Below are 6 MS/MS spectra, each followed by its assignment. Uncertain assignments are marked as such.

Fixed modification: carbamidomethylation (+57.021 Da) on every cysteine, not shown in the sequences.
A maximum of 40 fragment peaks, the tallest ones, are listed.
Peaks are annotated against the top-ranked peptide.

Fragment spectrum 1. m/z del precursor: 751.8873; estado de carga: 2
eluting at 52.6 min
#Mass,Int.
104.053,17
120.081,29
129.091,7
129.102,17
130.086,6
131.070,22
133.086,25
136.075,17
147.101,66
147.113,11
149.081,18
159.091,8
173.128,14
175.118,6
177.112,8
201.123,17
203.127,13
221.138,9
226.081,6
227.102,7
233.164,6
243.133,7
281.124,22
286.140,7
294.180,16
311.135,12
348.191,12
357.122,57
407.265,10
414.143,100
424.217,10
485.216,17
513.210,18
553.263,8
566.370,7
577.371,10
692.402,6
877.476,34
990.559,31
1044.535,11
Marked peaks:
147.113 → y1 +K
294.180 → y2 +F
407.265 → y3 +L
577.371 → y5 +GL
692.402 → y6 +D
877.476 → y8 +GQ
990.559 → y9 +I
226.081 → b3 +AN[-17.0265]G
357.122 → b4 +M
414.143 → b5 +G
513.210 → b6 +V
129.102 → y1-H2O
130.086 → y1-NH3
485.216 → a6
286.140 → internal DGL
104.053 → immonium M
120.081 → immonium F
Proposed peptide: AN[-17.0265]GMGVIGQDGLLFK (likely)

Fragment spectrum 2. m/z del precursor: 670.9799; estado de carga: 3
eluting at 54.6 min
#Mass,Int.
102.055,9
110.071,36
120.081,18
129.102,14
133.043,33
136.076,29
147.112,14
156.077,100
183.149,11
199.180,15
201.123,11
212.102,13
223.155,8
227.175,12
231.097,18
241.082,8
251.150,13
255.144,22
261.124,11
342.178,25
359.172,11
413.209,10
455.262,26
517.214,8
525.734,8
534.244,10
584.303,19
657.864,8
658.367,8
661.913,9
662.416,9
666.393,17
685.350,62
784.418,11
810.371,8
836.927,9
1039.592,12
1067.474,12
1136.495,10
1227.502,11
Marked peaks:
156.077 → y1 +H
255.144 → y2 +V
342.178 → y3 +S
455.262 → y4 +L
584.303 → y5 +E
685.350 → y6 +T
784.418 → y7 +V
212.102 → b2 +NP
359.172 → b3 +F
1067.474 → b9
534.244 → b9^2
1227.502 → b10 +C
525.734 → b9-NH3^2
201.123 → internal VT
223.155 → internal IH-CO
231.097 → internal TE
251.150 → internal IH
102.055 → immonium E
110.071 → immonium H
120.081 → immonium F
133.043 → immonium C(cam)
Proposed peptide: NPFIHLDDDCVTELSVH (confident)
Species: Homo sapiens

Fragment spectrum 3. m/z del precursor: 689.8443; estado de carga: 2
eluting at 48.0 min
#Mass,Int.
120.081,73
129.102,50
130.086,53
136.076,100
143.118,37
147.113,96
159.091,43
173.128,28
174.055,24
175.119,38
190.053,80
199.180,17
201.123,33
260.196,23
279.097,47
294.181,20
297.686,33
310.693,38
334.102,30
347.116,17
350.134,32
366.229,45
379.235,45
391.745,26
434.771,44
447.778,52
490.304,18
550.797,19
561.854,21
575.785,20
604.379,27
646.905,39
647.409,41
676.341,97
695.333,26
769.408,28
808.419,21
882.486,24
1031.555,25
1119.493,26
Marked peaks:
147.113 → y1 +K
260.196 → y2 +I
769.408 → y7
882.486 → y8 +L
550.797 → y10^2 +AF
279.097 → b2 +YD
350.134 → b3 +A
1119.493 → b10
129.102 → y1-H2O
130.086 → y1-NH3
120.081 → immonium F
136.076 → immonium Y
Proposed peptide: YDAFLASESLIK with a sodium ion in place of a proton (+21.982 Da); the site is not settled (probable)
Species: Homo sapiens

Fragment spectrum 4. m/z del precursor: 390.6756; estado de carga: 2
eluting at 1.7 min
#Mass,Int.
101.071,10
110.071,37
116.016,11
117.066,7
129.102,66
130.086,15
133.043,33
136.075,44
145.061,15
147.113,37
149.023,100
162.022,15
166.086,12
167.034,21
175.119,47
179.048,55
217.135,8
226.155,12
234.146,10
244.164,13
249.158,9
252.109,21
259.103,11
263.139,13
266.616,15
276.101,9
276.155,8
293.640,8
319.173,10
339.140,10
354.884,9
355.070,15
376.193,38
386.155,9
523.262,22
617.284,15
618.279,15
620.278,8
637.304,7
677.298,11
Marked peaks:
147.113 → y1 +K
276.155 → y2 +E
129.102 → y1-H2O
130.086 → y1-NH3
Proposed peptide: TDGTEEK at M+1 (possible)

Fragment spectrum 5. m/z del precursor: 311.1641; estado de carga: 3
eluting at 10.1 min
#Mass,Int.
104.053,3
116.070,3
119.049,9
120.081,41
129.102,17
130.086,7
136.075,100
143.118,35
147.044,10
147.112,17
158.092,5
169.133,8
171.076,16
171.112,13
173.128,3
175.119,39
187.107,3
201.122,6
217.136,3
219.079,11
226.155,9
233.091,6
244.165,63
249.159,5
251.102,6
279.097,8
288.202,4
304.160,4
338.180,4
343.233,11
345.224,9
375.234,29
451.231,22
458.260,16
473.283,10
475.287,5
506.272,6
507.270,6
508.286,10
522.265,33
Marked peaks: none made
Proposed peptide: unknown

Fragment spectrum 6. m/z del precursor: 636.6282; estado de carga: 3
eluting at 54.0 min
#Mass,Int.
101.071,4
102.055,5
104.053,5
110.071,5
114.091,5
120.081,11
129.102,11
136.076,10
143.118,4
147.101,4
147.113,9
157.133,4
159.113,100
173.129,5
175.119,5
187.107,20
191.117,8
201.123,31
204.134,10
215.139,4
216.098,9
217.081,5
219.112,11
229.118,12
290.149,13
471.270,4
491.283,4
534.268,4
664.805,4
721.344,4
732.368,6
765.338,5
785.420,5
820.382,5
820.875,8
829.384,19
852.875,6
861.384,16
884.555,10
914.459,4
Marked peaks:
147.113 → y1 +K
204.134 → y2 +G
732.368 → y6
861.384 → y14^2
187.107 → b2 +SV
852.875 → b14^2
129.102 → y1-H2O
829.384 → y14-CH4SO^2
159.113 → a2
101.071 → immonium Q
104.053 → immonium M
110.071 → immonium H
Proposed peptide: SVSELPIM[+15.9949]HQDWLNGK + a potassium ion in place of a proton (+37.956 Da) (site open) (unlikely)

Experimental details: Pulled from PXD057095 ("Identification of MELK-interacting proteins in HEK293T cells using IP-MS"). The specimen is from Homo sapiens. Experimental condition: strain: HEK293T; material: cell lysate; extract: anti-FLAG immunoprecipitate, 3×FLAG peptide eluate; time: 48 h after transfection. The proteins underwent trypsin digestion. Fragment spectra were generated by HCD and measured on Q Exactive HF.